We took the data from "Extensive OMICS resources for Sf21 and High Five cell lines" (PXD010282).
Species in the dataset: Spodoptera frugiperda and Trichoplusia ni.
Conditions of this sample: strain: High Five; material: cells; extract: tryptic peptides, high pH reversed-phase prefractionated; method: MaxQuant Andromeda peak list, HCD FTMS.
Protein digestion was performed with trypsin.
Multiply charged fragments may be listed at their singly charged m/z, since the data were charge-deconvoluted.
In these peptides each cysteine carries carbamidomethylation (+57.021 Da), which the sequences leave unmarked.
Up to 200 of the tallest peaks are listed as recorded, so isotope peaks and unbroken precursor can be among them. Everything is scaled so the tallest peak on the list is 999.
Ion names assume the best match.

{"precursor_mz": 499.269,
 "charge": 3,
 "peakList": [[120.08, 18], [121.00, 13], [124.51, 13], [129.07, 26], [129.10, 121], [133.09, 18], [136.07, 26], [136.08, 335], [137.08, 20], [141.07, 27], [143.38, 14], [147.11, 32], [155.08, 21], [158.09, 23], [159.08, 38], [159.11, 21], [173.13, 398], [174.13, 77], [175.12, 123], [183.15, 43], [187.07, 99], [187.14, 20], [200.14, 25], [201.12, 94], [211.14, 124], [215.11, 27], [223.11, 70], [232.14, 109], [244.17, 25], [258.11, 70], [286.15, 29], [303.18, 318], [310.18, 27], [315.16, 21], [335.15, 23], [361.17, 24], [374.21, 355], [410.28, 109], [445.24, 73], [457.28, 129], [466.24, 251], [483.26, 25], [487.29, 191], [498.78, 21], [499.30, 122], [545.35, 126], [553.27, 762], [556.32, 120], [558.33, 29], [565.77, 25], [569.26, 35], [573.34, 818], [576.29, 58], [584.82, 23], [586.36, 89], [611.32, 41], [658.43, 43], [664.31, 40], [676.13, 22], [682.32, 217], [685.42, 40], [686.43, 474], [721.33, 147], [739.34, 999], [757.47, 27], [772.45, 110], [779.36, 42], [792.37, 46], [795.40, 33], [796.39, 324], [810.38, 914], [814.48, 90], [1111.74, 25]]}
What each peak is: 739.34 = y7 | 810.38 = y8 | 573.34 = b5 | 553.27 = y5 | 686.43 = b6 | 374.21 = internal PLY | 136.08 = Imm-Y | 303.18 = y3 | 466.24 = y4 | 682.32 = y6 | 487.29 = internal PLYI | 721.33 = y7-18 | 545.35 = a5 | 211.14 = internal PL | 175.12 = y1 | 556.32 = b5-17 | 410.28 = b4 | 232.14 = y2 | 187.07 = internal GE | 814.48 = b8 | 445.24 = internal APLY | 258.11 = internal AGE | 792.37 = y8-18 | 183.15 = internal PL-28 | 658.43 = a6 | 664.31 = y6-18 | 159.08 = internal GE-28 | 286.15 = y3-17 | 215.11 = y2-17 | 757.47 = b7 | 129.07 = internal AG | 200.14 = b2 | 361.17 = y7-18^2 | 158.09 = y1-17 | 137.08 = Imm-Y iso1
Rank 1: KAPLYIAGESYAGR
Estimated confidence: near certain
Mods: none
Elemental formula: C68H106N18O20
Matched intensity: 76%
Measured neutral mass: 1494.785 Da